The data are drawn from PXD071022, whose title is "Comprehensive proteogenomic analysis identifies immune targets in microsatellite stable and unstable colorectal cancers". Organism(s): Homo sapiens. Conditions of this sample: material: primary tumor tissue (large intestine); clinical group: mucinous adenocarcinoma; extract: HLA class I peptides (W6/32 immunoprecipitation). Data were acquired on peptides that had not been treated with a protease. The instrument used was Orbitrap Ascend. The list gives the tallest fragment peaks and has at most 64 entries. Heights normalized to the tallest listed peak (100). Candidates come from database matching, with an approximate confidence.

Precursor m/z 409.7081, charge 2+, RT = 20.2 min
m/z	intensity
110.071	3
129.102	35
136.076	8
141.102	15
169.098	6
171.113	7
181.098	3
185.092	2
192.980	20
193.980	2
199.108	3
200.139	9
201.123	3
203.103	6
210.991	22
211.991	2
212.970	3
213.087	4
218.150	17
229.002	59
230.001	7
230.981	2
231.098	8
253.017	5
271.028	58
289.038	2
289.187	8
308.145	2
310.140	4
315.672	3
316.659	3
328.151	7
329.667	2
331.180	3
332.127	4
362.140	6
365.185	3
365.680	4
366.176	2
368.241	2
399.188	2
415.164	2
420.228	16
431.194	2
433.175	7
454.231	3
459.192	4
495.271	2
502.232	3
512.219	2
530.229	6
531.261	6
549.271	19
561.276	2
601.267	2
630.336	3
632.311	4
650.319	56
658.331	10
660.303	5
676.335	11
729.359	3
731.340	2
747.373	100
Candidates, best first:
1) APTEMAKA, probability 0.99
Chemical formula: C34H59N9O12S | Error: +1.5 ppm | Explained intensity: 56% | Protein: Splicing factor, arginine/serine-rich 19 (SCAF1, Q9H7N4) | Location: 883-890 | Taxon: Homo sapiens | Observed mass: 817.402 Da | Order taken from the database: none
Annotated peaks:
y7+ 747.373
y6+ 650.319
y5+ 549.271
y2+ 218.150
y4+ 420.228
a2+ 141.102
y2-H2O+ 200.139
internal TE 231.098
y3+ 289.187
internal PTE 328.151
internal TEMA 433.175
internal PT-CO 171.113
internal TEM 362.140
b5+ 530.229
y5-H2O+ 531.261
internal TE-CO 203.103
b2+ 169.098
y6-H2O+ 632.311
internal PTE-H2O 310.140
internal PTEM 459.192
y7-NH3++ 365.680
internal TE-H2O 213.087
internal EMA 332.127
y2-NH3+ 201.123
internal MAK 331.180
internal PT 199.108
b7++ 365.185
internal PT-H2O 181.098
a5+ 502.232
y6-H2O++ 316.659
b7+ 729.359
b5-H2O+ 512.219
b6+ 601.267
b4+ 399.188